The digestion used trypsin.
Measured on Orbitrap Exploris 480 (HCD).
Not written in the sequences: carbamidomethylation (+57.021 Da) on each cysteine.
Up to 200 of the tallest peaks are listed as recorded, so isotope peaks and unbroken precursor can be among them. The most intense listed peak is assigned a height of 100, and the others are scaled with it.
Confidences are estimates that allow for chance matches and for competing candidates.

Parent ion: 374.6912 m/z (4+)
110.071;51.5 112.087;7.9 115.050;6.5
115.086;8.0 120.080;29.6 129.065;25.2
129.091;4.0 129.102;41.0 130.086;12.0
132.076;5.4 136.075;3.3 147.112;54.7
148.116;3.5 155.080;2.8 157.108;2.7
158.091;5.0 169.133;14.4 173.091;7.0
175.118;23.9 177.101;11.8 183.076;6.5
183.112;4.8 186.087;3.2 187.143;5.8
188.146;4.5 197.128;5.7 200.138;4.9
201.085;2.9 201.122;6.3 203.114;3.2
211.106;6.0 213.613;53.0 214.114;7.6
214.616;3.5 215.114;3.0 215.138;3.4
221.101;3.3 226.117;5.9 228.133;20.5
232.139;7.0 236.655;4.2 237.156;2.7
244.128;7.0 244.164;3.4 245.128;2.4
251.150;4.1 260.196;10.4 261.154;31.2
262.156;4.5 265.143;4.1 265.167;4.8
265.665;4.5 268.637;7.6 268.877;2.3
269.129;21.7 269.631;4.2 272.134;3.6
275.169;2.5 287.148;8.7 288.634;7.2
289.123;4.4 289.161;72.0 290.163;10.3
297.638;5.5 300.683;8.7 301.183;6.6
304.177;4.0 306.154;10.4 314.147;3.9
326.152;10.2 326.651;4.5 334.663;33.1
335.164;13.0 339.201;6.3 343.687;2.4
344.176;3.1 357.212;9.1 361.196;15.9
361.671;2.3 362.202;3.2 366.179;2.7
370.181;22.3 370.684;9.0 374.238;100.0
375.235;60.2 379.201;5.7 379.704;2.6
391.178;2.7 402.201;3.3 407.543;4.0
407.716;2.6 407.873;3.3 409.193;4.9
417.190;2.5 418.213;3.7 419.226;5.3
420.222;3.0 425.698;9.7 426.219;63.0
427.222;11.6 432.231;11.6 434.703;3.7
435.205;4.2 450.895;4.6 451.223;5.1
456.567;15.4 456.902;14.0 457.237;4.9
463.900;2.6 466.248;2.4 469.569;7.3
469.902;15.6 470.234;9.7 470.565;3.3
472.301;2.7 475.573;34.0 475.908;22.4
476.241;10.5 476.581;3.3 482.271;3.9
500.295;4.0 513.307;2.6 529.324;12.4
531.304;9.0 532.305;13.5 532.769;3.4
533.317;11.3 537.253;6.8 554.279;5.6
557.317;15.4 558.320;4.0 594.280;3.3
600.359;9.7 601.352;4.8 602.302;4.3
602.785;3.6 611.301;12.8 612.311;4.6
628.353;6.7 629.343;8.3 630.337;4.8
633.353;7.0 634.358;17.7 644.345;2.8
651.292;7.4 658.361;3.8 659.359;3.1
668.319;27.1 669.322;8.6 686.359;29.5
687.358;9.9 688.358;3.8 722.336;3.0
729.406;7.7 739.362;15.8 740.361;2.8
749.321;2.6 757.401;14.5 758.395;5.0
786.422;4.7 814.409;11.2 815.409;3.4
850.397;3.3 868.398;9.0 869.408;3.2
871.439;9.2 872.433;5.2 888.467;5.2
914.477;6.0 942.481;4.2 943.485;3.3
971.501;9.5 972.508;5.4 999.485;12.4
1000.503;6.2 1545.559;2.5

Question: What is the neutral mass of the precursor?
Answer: Using (m/z − 1.00728) × 4, the mass is 1494.736 Da.

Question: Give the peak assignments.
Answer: [(110.071, "imm(H)"), (112.087, "imm(R-NH3)"), (115.050, "int GG"), (120.080, "imm(F)"), (129.065, "b2"), (157.108, "y1-H2O"), (158.091, "y1-NH3"), (169.133, "int PV-CO"), (173.091, "int EA-CO"), (175.118, "y1"), (183.076, "int EA-H2O"), (186.087, "int GQ"), (197.128, "int PV"), (201.085, "int EA"), (213.613, "y4++"), (214.114, "y4++ iso1"), (214.616, "y4++ iso2"), (215.114, "y2-NH3"), (232.139, "y2"), (269.129, "y5-NH3++"), (269.631, "y5-NH3++ iso1"), (272.134, "y3-NH3"), (289.161, "y3"), (290.163, "y3 iso1"), (297.638, "y6-NH3++"), (304.177, "int FR"), (306.154, "y6++"), (314.147, "int AGGQ"), (326.152, "y7-NH3++"), (326.651, "y7-NH3++ iso1"), (334.663, "y7++"), (335.164, "y7++ iso1"), (361.196, "int GFR"), (361.671, "y8-NH3++"), (362.202, "int GFR iso1"), (370.181, "y8++"), (370.684, "y8++ iso1"), (379.201, "b7++"), (379.704, "b7++ iso1"), (407.543, "y12+++"), (407.873, "y12+++ iso1"), (409.193, "y4-NH3"), (425.698, "y9-H2O++"), (426.219, "y4"), (427.222, "y4 iso1"), (432.231, "b4"), (434.703, "y9++"), (456.567, "y13+++"), (456.902, "y13+++ iso1"), (457.237, "y13+++ iso2"), (475.573, "y14+++"), (475.908, "y14+++ iso1"), (476.241, "y14+++ iso2"), (482.271, "int RPVE"), (500.295, "int FRPV"), (537.253, "y5-NH3"), (554.279, "y5"), (600.359, "a6"), (602.302, "y12-NH3++"), (611.301, "y6"), (628.353, "b6"), (651.292, "y7-NH3"), (668.319, "y7"), (669.322, "y7 iso1"), (722.336, "y8-NH3"), (729.406, "a7"), (739.362, "y8"), (740.361, "y8 iso1"), (757.401, "b7"), (868.398, "y9"), (869.408, "y9 iso1"), (914.477, "a10"), (942.481, "b10"), (943.485, "b10 iso1")]

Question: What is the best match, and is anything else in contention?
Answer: AGFRPVEAGGQHGGR (confident, 99%)

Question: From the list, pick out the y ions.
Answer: y1, y2, y3, y4, y5, y6, y7, y8, y9, y12, y13 and y14.

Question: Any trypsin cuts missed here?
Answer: The peptide contains none.

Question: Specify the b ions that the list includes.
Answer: b2, b4, b6, b7 and b10.